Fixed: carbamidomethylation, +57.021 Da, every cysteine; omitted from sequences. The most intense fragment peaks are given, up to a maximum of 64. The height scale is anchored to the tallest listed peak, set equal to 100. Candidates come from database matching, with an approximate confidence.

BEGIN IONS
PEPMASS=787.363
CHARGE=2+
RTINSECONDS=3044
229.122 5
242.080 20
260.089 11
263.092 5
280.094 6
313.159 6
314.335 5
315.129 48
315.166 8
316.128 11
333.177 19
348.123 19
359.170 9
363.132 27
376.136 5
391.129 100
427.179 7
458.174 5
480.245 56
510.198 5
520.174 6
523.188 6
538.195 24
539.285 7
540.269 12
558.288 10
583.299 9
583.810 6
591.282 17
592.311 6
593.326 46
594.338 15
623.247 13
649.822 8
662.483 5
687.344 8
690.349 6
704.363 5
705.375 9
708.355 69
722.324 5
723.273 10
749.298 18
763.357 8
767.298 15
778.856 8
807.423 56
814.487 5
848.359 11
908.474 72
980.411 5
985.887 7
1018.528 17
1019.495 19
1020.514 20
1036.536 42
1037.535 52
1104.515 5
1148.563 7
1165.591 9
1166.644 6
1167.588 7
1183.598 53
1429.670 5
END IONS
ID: (carb)-TDMFQTVDLFEGK 90%
Modified residues: carbamylation on the N-terminus
Elemental formula: C69H104N16O24S
Calculated mass: 1572.7130 Da
Intensity explained: 69%
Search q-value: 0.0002
Order taken from the database: E11-K13
Fragment annotation: b2-H2O (242.080), b2 (260.089), y3-H2O (315.166), y3 (333.177), a3 (363.132), b3 (391.129), y4 (480.245), a4 (510.198), b4 (538.195), y10-H2O++ (583.299), y10++ (592.311), y5 (593.326), y6-H2O (690.349), y6 (708.355), b6-H2O (749.298), b6 (767.298), parent-NH3++ (778.856), y7 (807.423), b7-H2O (848.359), y8 (908.474), y9-H2O (1018.528), y9-NH3 (1019.495), y9 (1036.536), y9 isotope (1037.535), y10-H2O (1165.591), y10 (1183.598), y12 (1429.670)

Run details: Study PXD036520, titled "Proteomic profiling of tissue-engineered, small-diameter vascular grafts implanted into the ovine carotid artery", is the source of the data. The material is from Ovis aries. Proteins were proteolysed with trypsin. Acquisition was done on timsTOF Pro.